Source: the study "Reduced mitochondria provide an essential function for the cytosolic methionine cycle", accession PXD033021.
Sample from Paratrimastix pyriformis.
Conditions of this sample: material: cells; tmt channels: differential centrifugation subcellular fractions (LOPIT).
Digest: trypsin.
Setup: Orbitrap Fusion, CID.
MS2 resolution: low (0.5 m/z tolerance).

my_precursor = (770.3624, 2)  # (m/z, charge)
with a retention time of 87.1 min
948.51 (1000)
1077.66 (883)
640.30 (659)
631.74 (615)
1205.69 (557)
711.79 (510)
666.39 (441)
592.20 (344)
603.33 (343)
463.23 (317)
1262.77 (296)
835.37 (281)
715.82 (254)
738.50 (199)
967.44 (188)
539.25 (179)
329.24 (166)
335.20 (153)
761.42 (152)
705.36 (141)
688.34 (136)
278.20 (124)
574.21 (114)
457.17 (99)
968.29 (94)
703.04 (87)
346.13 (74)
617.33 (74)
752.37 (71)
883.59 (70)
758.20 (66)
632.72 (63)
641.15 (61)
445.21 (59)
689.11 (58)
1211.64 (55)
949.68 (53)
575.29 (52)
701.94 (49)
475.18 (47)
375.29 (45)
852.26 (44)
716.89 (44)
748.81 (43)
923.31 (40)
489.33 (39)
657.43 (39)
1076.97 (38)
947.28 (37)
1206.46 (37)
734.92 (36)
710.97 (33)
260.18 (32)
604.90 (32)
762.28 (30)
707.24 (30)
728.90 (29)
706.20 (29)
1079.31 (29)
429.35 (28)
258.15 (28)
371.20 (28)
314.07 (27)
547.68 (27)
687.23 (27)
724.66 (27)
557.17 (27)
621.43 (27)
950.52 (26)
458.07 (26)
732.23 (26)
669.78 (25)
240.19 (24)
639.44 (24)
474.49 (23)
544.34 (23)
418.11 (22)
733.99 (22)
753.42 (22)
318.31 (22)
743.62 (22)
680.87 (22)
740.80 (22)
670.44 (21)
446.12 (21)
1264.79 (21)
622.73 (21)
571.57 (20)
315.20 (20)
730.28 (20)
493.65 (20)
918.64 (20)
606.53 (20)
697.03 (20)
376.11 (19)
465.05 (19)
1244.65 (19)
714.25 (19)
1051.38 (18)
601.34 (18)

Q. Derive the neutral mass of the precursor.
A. 1538.710 Da. Working: subtract the proton mass 1.00728 from the m/z, then multiply by 2.

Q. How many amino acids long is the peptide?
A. 11 amino acid residues.

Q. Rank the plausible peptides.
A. (tmt)-VC(cam)QAM(ox)IEQGC(cam)V (prob. 0.99)

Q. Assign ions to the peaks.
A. 278.20 y2 | 335.20 y3 | 463.23 y4 | 592.20 y5 | 705.36 y6 | 852.26 y7 | 923.31 y8 | 1211.64 y10 | 329.24 b1 | 489.33 b2 | 617.33 b3 | 688.34 b4 | 835.37 b5 | 948.51 b6 | 1077.66 b7 | 1205.69 b8 | 1262.77 b9 | 260.18 y2-H2O | 445.21 y4-H2O | 574.21 y5-H2O | 670.44 b4-H2O | 1244.65 b9-H2O | 761.42 precursor-H2O++ | 706.20 y6 isotope | 949.68 b6 isotope

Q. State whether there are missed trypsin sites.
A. No site was missed.

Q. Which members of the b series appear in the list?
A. b1, b2, b3, b4, b5, b6, b7, b8 and b9.

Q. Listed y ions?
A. y2, y3, y4, y5, y6, y7, y8 and y10.

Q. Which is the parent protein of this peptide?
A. Glutamate dehydrogenase (PAPYR_7442, A0ABQ8UCY7), residues 437 to 447.